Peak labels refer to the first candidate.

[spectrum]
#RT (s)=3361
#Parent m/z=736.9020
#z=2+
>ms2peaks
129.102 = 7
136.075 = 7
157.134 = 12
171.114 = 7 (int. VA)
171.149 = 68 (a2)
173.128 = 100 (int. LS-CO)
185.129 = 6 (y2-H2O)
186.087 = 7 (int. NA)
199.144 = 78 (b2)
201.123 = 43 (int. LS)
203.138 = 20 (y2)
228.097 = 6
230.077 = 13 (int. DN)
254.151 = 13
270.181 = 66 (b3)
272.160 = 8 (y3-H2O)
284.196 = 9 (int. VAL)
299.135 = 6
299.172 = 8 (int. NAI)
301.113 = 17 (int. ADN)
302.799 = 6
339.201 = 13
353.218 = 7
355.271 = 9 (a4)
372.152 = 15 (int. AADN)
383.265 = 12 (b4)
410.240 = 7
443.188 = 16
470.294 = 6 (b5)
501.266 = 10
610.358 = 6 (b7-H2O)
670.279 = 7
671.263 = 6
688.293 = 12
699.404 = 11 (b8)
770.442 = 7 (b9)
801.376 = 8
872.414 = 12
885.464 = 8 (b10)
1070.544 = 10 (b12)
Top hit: VVALSSAAADNAISIA, 99%
Modified residues: none
Molecular formula: C63H109N17O23
Precursor mass error: +0.8 ppm
Share of listed intensity explained: 77%
Source protein: Galactose oxidase (ALT_3262, A0AAN4PGI6)
Location: 176-191
Observed mass: 1471.789 Da
Termini: one end was not made by the enzyme
Stretches of unproven order: S6-A8, N11-A12, I13-S14, I15-A16

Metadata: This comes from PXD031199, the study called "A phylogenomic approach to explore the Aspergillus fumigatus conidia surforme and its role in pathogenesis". Sample conditions: material: conidial surface peptides (trypsin shaving); medium: potato dextrose agar. The sample was digested using trypsin. Acquisition was done on Q Exactive HF.